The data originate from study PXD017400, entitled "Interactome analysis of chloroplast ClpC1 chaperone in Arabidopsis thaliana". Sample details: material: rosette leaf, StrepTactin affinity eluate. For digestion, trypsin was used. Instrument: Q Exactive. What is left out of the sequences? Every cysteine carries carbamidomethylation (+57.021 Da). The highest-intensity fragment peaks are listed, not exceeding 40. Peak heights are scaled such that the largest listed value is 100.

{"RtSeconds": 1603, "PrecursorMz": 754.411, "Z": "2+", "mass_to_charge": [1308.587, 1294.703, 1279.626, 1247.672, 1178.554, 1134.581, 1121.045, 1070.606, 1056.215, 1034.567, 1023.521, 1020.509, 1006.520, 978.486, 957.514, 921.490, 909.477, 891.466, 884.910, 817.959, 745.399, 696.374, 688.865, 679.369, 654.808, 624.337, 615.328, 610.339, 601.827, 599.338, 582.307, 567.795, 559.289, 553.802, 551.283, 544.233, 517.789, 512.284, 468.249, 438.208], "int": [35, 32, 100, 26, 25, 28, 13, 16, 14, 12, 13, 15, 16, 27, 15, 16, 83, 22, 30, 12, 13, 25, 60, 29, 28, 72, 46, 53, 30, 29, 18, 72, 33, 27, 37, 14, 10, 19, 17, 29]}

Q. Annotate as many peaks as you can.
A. y5 at 599.338, y8 +KTE at 957.514, y9 +L at 1070.606, y11 +SH at 1294.703, b4 at 438.208, b5 +L at 551.283, b8 +KTE at 909.477, b9 +P at 1006.520, b10 +Q at 1134.581, b10²⁺ at 567.795, b11 +L at 1247.672, b11²⁺ at 624.337, b12²⁺ +E at 688.865, y5-NH3 at 582.307, b8-H2O at 891.466, b10-NH3²⁺ at 559.289, b11-H2O²⁺ at 615.328, parent-H2O²⁺ at 745.399

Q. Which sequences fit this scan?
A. NVSHLKTEPQLEL [99%]

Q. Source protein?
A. Single-stranded DNA-binding protein WHY2, mitochondrial (WHY2, Q8VYF7), residues 222 to 234 (other genes whose proteins hold it: 3).

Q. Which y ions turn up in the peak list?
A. y5, y8, y9 and y11.